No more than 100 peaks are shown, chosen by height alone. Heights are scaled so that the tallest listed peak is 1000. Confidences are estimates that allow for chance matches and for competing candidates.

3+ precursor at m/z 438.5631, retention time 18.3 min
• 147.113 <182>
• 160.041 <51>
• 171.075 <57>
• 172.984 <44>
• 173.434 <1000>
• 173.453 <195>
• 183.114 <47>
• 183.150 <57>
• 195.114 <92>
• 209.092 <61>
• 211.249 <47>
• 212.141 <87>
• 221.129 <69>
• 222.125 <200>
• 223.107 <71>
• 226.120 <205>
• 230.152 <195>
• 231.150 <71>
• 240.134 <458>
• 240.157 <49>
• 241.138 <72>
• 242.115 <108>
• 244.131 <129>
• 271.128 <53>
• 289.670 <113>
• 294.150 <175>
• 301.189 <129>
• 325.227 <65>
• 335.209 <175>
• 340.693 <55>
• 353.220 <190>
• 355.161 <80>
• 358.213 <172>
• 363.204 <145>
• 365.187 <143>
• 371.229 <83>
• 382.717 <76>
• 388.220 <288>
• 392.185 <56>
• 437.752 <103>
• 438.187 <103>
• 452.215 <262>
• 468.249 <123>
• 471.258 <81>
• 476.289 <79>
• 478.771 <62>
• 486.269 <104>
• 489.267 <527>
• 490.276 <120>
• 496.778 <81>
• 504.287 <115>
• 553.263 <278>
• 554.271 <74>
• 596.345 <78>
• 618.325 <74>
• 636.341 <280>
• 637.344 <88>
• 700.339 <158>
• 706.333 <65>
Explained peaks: y1 at 147.113 | y2 at 294.150 | y3 at 365.187 | y4 at 452.215 | y5 at 553.263 | y6 at 700.339 | b3 at 371.229 | y3-CH4SO at 301.189 | y4-CH4SO at 388.220 | y5-CH4SO at 489.267 | b2-H2O at 240.134 | b3-H2O at 353.220 | b4-H2O at 468.249 | b5-H2O at 596.345 | a2 at 230.152 | b2-H2O isotope at 241.138 | y5-CH4SO isotope at 490.276 | y5 isotope at 554.271
Match: EKLDKFTSAM[Oxidation]K (high)
Theoretical neutral mass: 1312.6697 Da
Explained intensity: 42%
Cleavages seen: 7 of 10
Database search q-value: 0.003
Taxon: Clostridioides difficile
Precursor neutral mass: 1312.667 Da
Order not fixed by the main ion series: E1-L3, D4-K5

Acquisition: Biological source: Clostridioides difficile 630. Experimental condition: strain: 630; material: cell lysate; extract: RNA-bait pull-down eluate (streptavidin beads). Protease: trypsin. MS2 spectra: HCD, acquired on Orbitrap Fusion.